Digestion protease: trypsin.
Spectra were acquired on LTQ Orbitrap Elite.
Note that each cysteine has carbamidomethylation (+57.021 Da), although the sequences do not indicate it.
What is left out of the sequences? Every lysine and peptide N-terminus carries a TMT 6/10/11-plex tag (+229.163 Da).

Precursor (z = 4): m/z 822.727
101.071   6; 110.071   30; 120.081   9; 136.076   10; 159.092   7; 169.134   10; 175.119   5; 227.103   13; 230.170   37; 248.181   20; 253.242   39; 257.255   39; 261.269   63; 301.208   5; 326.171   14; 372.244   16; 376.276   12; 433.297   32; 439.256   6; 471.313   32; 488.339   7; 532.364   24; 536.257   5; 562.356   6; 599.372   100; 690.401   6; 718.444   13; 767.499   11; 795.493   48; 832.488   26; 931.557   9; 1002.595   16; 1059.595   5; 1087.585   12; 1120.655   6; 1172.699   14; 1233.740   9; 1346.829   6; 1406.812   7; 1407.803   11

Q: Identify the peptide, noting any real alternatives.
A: AAVQPVPEVLLHNLGNPHGIAVNWVGK, probability 0.99

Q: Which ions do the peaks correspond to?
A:
599.372  b4
795.493  b6
230.170  cleaved tag
471.313  b3
433.297  y2
110.071  imm H
832.488  y5
532.364  y3
1002.595  y7
372.244  b2
326.171  int VPE
1172.699  y9
718.444  y4
227.103  int PE
376.276  y1
767.499  a6
1233.740  b10
931.557  y6
1406.812  y11
159.092  imm W
101.071  imm Q
1120.655  b9
1346.829  b11
439.256  int PEVL
301.208  b1

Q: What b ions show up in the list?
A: b1, b2, b3, b4, b6, b9, b10 and b11.